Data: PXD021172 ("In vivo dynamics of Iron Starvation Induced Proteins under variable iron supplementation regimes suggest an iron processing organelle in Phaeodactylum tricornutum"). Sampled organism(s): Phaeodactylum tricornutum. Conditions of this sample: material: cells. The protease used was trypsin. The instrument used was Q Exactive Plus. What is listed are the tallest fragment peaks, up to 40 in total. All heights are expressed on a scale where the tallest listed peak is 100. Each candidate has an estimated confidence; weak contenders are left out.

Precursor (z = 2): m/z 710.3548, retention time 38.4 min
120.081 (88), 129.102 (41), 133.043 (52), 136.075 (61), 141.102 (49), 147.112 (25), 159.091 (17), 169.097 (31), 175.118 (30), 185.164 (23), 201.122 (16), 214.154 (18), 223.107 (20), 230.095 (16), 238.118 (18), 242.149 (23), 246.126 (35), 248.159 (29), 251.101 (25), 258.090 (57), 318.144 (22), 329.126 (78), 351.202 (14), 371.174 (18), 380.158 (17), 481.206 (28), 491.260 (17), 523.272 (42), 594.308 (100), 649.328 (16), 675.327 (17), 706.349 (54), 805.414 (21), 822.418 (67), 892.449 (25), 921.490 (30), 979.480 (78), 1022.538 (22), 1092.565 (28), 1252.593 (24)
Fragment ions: 594.308: y5; 120.081: F immonium; 822.418: y7; 136.075: Y immonium; 523.272: y4; 921.490: y8; 175.118: y1; 481.206: b4-H2O; 251.101: b2; 1022.538: y9; 223.107: a2; 380.158: b3-H2O
Candidate sequences:
1. YSFTVIDAPGH[Carbamidomethyl]R (70%)
Measured neutral mass: 1418.695 Da